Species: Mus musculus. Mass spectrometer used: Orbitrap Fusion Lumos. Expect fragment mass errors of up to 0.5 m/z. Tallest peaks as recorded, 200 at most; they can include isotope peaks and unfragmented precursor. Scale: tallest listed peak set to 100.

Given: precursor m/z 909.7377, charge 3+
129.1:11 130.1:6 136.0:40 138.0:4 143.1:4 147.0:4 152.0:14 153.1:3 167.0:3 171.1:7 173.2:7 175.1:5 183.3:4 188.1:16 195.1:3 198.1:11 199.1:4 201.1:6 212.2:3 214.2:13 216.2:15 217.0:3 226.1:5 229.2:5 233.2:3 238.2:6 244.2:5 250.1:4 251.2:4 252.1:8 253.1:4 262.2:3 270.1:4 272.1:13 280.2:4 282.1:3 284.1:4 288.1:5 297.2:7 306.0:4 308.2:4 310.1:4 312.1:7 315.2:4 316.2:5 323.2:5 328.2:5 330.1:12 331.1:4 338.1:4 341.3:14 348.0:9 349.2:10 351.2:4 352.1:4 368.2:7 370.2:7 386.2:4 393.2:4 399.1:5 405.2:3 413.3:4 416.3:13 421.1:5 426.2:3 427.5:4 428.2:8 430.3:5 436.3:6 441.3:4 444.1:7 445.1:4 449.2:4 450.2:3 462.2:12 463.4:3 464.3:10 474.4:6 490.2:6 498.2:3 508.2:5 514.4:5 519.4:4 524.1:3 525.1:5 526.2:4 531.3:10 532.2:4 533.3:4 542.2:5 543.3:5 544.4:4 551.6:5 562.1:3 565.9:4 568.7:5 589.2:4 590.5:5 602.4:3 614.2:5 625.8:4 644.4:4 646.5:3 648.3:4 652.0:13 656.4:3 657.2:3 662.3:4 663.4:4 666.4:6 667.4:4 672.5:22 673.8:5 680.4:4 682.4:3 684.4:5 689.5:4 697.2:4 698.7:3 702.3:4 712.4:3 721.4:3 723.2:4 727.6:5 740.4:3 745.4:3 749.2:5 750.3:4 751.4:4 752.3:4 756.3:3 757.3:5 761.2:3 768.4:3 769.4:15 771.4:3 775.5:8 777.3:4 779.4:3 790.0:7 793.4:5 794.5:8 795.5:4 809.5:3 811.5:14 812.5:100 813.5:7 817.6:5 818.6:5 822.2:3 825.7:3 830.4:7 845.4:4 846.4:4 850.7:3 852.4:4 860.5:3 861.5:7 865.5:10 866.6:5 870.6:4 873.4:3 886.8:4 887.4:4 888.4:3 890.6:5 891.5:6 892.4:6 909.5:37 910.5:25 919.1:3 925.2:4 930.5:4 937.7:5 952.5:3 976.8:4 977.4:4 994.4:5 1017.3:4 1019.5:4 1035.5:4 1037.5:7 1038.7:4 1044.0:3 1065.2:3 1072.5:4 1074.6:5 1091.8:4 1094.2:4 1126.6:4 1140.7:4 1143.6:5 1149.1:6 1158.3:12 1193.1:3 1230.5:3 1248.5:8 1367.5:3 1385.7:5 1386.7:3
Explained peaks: 147.0: y1 +K; 416.3: y3 +RL; 531.3: y4 +D; 775.5: y6 +ED; 216.2: b2 +NT; 315.2: b3 +V; 543.3: b5 +DL; 272.1: b5(2+); 756.3: b7 +VN; 129.1: y1-H2O; 1248.5: y11-H3PO4; 1158.3: y20-H3PO4(2+); 198.1: b2-H2O; 769.4: b14-H2O(2+); 812.5: b15-H3PO4(2+); 188.1: a2; 652.0: b17(3+) or y16-H2O(3+); 532.2: y4 13C
Candidates, best first:
  NTVDLVNTHHLHSSS(+79.97)DDEDDRLK, 0.35
  NTVDLVNTHHLHSS(+79.97)SDDEDDRLK, 0.30
  NTVDLVNTHHLHS(+79.97)SSDDEDDRLK, 0.25
  NTVDLVNT(+79.97)HHLHSSSDDEDDRLK, 0.05
Source protein: Serine/threonine-protein phosphatase 6 regulatory subunit 1 (Ppp6r1, Q7TSI3)
Protein's organism: Mus musculus